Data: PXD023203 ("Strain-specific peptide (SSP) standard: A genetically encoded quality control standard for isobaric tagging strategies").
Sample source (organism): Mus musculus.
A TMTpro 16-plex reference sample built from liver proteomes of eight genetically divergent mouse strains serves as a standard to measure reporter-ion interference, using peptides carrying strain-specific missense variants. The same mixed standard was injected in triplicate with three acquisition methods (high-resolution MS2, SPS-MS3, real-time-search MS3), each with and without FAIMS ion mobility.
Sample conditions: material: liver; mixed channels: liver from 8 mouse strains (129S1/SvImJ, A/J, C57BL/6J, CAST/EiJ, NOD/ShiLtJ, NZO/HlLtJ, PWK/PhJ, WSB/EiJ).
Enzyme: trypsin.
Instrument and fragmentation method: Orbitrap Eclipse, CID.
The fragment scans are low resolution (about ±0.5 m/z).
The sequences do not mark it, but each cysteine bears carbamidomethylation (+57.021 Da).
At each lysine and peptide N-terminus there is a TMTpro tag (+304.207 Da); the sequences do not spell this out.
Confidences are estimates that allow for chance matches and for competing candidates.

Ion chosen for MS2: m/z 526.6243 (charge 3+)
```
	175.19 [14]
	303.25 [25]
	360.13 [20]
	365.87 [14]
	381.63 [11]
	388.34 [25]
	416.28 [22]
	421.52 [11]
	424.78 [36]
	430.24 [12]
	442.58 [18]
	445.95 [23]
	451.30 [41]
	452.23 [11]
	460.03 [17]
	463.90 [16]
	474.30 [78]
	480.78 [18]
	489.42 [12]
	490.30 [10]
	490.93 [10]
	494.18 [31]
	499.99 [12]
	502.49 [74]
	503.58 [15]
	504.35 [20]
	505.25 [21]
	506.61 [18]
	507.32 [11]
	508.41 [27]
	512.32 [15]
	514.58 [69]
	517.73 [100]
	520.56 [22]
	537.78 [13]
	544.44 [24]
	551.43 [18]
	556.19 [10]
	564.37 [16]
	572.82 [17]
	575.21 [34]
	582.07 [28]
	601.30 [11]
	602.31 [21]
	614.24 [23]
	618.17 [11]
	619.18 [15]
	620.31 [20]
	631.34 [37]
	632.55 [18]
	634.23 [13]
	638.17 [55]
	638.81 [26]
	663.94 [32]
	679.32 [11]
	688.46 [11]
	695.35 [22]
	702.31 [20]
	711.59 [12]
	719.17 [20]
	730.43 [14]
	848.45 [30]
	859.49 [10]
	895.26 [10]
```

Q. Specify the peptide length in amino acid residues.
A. 10 amino acid residues.

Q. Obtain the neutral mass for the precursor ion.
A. Mass (neutral) 1576.851 Da, computed as (m/z − 1.00728) × 3.

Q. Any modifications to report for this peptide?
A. Modifications to report: none.

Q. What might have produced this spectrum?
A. EWVEVSQLQR
Assignment confidence: very high, 99%

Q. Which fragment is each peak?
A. 175.19: y1, 303.25: y2, 365.87: y6²⁺, 416.28: y3, 424.78: b4²⁺, 430.24: y7²⁺, 474.30: b5²⁺, 517.73: b6²⁺, 544.44: y4, 572.82: y9²⁺ or b7-H2O²⁺, 582.07: b7²⁺, 602.31: b2-H2O, 620.31: b2, 631.34: y5, 638.17: b8²⁺, 730.43: y6, 848.45: b4, 859.49: y7

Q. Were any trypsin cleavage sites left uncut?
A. Zero.